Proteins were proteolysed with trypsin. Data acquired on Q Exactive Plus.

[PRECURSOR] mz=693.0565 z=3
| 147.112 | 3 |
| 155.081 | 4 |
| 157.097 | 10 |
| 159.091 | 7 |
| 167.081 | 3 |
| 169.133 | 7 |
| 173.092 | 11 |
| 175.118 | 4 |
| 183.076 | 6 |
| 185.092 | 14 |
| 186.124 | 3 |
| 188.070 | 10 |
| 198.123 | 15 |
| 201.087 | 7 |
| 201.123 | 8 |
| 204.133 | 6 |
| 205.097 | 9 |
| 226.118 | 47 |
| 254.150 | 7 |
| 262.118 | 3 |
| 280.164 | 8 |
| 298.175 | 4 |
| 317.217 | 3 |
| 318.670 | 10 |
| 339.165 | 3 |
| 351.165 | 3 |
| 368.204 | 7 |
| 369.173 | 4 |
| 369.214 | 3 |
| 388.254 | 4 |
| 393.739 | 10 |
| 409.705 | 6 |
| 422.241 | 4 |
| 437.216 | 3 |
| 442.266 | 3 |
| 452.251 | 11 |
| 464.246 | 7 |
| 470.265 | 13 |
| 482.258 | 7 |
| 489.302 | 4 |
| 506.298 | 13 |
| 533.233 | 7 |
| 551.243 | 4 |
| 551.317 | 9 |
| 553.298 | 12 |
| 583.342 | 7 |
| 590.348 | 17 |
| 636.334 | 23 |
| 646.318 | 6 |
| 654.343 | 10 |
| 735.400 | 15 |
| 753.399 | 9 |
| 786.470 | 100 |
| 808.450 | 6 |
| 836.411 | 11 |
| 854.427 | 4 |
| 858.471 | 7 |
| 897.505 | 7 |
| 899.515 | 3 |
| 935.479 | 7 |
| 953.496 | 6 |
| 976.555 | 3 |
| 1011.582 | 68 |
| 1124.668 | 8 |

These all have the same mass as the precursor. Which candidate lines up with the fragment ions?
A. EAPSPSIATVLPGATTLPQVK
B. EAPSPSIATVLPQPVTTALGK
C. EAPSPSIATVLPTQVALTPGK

Choice B, EAPSPSIATVLPQPVTTALGK. Matched b and y ion counts: 9 for A, 14 for B and 8 for C.

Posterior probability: 99%
Ion assignments: y1 (147.112); int PS-CO (157.097); int PS-H2O (167.081); a2 (173.092); b2-H2O (183.076); int PS (185.092); y2-H2O (186.124); int PQ-CO (198.123); b2 (201.087); int SI (201.123); y2 (204.133); int PQ (226.118); int PSI-H2O (280.164); int PSI (298.175); y3 (317.217); int PSPS (369.173); int PSIA (369.214); y4 (388.254); y8++ (393.739); int PQPV (422.241); int PSPSI (482.258); y5 (489.302); y10++ (506.298); b6-H2O (551.243); int PSPSIA (553.298); int PVTTAL (583.342); y6 (590.348); y8 (786.470); b9-H2O (836.411); b9 (854.427); y9-NH3 (897.505); b10-H2O (935.479); b10 (953.496); y10 (1011.582); y11 (1124.668)